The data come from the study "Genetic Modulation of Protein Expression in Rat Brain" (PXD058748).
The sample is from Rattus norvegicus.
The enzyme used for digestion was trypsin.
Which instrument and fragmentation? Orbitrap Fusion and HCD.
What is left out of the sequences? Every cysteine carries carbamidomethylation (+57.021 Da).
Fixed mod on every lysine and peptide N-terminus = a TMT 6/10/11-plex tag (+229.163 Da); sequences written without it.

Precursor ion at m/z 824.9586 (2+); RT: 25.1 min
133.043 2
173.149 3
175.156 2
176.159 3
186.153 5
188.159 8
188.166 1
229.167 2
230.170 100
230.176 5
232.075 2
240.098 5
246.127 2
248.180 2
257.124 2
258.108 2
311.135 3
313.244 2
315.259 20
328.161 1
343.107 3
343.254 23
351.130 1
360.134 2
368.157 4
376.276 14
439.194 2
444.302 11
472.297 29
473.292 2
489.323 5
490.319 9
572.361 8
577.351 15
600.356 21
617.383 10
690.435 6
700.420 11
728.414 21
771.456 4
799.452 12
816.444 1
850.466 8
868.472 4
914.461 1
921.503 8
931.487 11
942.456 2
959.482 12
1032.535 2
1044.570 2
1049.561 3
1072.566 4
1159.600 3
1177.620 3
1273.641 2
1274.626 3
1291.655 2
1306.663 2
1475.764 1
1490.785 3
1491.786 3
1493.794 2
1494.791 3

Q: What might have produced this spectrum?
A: LEQQACLSNK (confidence 99%)

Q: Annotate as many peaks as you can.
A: imm C(cam) 133.043 | intact tag 230.170 | AC internal 232.075 | EQ-H2O internal 240.098 | QQ internal 257.124 | EQ internal 258.108 | a1 315.259 | QQA internal 328.161 | b1 343.254 | QAC internal 360.134 | y1 376.276 | a2 444.302 | b2 472.297 | y2-NH3 473.292 | y2 490.319 | a3 572.361 | y3 577.351 | b3 600.356 | y4 690.435 | a4 700.420 | b4 728.414 | a5 771.456 | b5 799.452 | precursor-NH3²⁺ 816.444 | y5 850.466 | y6 921.503 | a6 931.487 | b6-NH3 942.456 | b6 959.482 | y7-NH3 1032.535 | a7 1044.570 | y7 1049.561 | b7 1072.566 | b8 1159.600 | y8 1177.620 | b9 1273.641 | y9 1306.663

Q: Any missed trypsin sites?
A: None present.

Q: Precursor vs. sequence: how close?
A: A theoretical m/z of 824.9583 puts the error at +0.4 ppm.